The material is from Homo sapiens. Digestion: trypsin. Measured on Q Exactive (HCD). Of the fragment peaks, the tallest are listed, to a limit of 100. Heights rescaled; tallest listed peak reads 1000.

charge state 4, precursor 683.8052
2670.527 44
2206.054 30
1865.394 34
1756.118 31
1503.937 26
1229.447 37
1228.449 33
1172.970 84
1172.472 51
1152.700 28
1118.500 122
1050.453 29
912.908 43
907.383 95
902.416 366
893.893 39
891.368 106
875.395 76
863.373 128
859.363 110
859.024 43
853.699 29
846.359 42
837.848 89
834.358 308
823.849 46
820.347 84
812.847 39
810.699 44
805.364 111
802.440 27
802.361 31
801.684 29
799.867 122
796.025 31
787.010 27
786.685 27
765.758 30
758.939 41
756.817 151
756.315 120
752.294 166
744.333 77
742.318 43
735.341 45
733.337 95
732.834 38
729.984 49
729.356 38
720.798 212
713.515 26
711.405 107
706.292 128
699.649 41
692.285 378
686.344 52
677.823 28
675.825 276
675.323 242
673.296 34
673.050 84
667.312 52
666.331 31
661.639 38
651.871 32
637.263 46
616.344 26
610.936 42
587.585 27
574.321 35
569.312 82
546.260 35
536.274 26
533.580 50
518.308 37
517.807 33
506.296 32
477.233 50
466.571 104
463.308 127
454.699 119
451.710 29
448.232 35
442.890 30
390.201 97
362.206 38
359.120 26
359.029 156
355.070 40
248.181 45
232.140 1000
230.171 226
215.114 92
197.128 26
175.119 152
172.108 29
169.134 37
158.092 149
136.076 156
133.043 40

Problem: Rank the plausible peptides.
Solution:
- (tmt)-C(cam)SC(cam)DRVTC(cam)DGAYRPVC(cam)AQDGR | very strong, 99%

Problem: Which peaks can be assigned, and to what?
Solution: 232.140 = y2, 692.285 = b9^2, 902.416 = y8, 834.358 = b19^3, 675.825 = y12^2 iso1, 675.323 = y12^2, 230.171 = intact tag, 720.798 = b10^2, 752.294 = b4, 136.076 = imm Y, 175.119 = y1, 756.817 = b11^2 iso1, 158.092 = y1-NH3, 863.373 = y15^2, 706.292 = y6, 756.315 = b11^2, 454.699 = b5^2, 805.364 = y7, 891.368 = b5-NH3, 390.201 = b1, 907.383 = b13-NH3^2, 215.114 = y2-NH3, 837.848 = b12^2, 477.233 = b2, 637.263 = b3, 912.908 = y16^2, 610.936 = b13^3, 133.043 = imm C(cam), 812.847 = y14^2, 732.834 = y13^2, 362.206 = a1, 169.134 = int PV-CO, 546.260 = y5, 448.232 = int GAYR, 451.710 = y8^2, 197.128 = int PV

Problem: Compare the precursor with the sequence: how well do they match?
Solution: The calculated m/z is 683.8044, so the error is +1.1 ppm.